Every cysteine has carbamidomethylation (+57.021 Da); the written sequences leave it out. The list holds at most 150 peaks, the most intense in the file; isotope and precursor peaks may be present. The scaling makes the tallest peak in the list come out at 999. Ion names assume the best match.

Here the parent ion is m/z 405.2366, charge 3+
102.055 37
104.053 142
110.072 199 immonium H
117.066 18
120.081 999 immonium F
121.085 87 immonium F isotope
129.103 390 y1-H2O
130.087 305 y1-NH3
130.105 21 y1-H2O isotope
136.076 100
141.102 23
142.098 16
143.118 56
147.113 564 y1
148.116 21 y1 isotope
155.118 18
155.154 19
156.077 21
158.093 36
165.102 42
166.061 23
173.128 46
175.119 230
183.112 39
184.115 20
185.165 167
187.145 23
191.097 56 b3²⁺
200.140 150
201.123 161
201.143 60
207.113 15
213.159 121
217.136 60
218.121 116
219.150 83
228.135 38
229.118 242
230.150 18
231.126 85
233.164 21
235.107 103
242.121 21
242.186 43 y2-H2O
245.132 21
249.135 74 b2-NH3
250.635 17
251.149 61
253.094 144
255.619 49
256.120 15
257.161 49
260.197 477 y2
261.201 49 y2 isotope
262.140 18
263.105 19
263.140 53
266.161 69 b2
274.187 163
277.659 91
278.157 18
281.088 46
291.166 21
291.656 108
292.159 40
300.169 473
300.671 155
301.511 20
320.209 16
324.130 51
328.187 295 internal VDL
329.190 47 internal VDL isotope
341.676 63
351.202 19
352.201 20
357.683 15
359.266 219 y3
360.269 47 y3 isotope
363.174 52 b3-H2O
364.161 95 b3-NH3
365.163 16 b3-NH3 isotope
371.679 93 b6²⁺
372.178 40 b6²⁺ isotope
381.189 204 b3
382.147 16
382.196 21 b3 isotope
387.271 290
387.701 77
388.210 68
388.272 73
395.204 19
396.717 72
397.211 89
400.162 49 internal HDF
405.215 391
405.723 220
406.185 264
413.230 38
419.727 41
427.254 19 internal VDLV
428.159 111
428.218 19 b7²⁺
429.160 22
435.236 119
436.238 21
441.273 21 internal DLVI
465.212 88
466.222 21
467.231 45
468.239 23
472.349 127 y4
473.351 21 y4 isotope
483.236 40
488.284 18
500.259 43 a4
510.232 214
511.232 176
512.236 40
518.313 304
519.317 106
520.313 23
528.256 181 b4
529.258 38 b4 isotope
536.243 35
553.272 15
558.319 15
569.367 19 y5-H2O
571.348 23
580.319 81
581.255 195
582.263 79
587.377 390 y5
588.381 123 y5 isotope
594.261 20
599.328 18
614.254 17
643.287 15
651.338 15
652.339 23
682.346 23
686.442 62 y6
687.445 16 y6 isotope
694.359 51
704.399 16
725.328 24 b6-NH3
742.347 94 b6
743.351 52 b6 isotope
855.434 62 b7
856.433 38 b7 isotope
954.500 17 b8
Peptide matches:
1. KHDFVDLVIK	99%
Theoretical neutral mass: 1212.6867 Da | Precursor mass error: +1.1 ppm | Backbone bonds with an ion: 8 of 9 | Protein: Serine/threonine-protein phosphatase 6 regulatory subunit 3 (PPP6R3, Q5F471) | Protein's organism: Gallus gallus | Measured neutral mass: 1212.688 Da

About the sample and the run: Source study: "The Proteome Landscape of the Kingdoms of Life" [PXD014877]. Experimental condition: organism: Gallus gallus; fraction: high-pH fraction 7. The protease used was trypsin. Data were collected with HCD fragmentation on Q Exactive.